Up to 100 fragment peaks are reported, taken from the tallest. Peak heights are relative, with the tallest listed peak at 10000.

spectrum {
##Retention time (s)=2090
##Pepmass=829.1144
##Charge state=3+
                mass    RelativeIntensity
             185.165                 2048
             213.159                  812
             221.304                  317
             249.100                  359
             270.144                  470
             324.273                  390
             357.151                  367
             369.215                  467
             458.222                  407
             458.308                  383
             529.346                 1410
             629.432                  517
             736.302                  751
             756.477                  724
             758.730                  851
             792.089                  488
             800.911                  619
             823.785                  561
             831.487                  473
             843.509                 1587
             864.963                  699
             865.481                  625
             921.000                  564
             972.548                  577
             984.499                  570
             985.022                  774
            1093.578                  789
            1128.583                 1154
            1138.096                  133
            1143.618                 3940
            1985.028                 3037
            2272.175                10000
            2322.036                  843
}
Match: unknown

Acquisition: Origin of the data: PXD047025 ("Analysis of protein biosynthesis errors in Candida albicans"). The biological source of the sample is Candida albicans. Enzyme used for proteolysis: trypsin. The experiment used Q Exactive as its mass spectrometer.